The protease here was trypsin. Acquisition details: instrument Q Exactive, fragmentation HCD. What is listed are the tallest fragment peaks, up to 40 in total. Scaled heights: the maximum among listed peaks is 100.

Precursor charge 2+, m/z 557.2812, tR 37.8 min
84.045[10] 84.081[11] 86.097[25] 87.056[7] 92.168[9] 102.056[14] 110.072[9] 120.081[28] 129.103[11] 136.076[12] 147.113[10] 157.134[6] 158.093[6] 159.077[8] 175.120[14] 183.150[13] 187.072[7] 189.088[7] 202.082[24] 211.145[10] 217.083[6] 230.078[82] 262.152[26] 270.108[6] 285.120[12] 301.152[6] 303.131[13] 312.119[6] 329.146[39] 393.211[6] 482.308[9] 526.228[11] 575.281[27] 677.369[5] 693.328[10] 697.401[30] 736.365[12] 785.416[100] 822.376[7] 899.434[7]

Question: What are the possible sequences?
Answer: NDVPLPTDSR, probability 99%

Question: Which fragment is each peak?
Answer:
175.120  y1
262.152  y2
575.281  y5
785.416  y7
393.211  y7²⁺
230.078  b2
329.146  b3
158.093  y1-NH3
312.119  b3-NH3
87.056  a1
202.082  a2
301.152  a3
183.150  internal PL-CO
189.088  internal TD-CO
211.145  internal PL
217.083  internal TD
86.097  imm(L/I)

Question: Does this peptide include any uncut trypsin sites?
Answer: No, none.